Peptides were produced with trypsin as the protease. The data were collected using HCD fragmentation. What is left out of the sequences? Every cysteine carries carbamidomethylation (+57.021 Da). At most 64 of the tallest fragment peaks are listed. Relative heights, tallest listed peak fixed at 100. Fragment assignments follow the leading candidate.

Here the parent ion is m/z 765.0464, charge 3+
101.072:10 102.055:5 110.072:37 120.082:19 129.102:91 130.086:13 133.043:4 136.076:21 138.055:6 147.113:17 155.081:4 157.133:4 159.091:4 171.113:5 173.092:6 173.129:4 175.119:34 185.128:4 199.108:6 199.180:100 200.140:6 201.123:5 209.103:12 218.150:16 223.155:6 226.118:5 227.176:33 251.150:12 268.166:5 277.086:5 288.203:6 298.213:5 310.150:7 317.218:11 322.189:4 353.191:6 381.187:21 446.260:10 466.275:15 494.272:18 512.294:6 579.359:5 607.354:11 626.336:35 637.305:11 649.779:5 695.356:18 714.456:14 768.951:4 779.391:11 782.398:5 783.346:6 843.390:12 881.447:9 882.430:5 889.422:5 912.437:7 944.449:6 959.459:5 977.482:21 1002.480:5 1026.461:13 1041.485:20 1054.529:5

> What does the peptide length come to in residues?
It contains 20 residues.

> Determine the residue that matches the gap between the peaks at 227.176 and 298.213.
The residue matching the gap of 71.037 is alanine (A), residue mass 71.037.

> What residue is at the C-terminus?
Lysine, K.

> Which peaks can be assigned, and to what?
147.113 -> y1 | 218.150 -> y2 | 317.218 -> y3 | 446.260 -> y4 | 843.390 -> y7 | 944.449 -> y8 | 1041.485 -> y9 | 912.437 -> y15++ | 227.176 -> b2 | 298.213 -> b3 | 607.354 -> b6 | 129.102 -> y1-H2O | 130.086 -> y1-NH3 | 200.140 -> y2-H2O | 201.123 -> y2-NH3 | 779.391 -> y7-CH4SO | 199.180 -> a2 | 579.359 -> a6 | 310.150 -> internal TAH | 322.189 -> internal AHI | 381.187 -> internal ATAH | 102.055 -> imm(E) | 110.072 -> imm(H) | 133.043 -> imm(C(cam)) | 136.076 -> imm(Y)

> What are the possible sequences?
IIATAHIKCEDPTSYM[Oxidation]EVAK 99%

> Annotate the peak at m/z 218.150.
Peak m/z 218.150 -> y2: the last 2 residues (AK), charge 1+.

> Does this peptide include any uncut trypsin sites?
The number of missed sites is 1: after K8.

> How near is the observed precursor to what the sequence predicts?
From the calculated m/z, 765.0449, an error of +1.9 ppm follows.

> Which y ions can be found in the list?
y1, y2, y3, y4, y7, y8, y9 and y15.